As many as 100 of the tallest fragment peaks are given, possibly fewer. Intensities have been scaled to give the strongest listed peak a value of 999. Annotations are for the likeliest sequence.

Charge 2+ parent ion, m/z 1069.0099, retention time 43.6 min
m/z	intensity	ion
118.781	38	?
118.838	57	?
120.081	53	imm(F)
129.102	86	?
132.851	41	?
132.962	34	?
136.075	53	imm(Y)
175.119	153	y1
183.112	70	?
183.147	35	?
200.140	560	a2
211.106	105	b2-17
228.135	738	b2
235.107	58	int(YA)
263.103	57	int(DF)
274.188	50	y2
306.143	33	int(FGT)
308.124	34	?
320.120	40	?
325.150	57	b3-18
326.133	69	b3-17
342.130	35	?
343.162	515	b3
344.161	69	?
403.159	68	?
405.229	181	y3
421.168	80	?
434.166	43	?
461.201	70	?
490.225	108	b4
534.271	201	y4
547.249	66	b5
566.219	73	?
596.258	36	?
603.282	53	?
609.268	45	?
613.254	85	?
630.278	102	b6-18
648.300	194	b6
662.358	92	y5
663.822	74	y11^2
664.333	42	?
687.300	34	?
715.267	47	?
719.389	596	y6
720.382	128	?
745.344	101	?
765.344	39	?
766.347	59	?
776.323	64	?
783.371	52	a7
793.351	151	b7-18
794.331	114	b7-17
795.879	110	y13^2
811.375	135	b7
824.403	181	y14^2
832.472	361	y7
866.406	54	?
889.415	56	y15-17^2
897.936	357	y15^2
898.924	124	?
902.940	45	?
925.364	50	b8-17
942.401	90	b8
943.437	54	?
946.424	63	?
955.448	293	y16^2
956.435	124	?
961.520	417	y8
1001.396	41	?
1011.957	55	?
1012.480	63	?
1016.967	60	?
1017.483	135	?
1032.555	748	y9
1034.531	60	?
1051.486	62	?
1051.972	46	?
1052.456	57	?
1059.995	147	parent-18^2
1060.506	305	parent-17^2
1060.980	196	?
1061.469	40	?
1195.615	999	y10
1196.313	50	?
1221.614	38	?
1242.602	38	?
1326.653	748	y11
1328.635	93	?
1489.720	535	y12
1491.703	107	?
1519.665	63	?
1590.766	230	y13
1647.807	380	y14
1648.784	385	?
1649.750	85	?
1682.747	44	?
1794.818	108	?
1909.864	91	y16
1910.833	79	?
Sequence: NLDFGTYMYAELGKEMVR (almost certain)
Modified residues: none
Elemental formula: C95H145N23O29S2
Precursor mass error: +1.5 ppm
Matched intensity: 73%
Bonds covered: 16 of 17
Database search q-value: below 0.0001
Source protein: TonB-dependent receptor plug (Celly_3253, F0RF54)
Position in protein: 861-878
Taxon: Cellulophaga lytica
Order taken from the database: N1-L2

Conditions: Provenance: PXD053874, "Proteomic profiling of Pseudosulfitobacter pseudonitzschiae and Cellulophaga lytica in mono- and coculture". Species listed for the study: Cellulophaga lytica and Pseudosulfitobacter pseudonitzschiae. Sample details: material: cells from agar colonies; medium: RMAR agar (1.2% agar). Proteins were subjected to digestion with trypsin. Fragmentation by HCD; spectra measured on Orbitrap Exploris 480.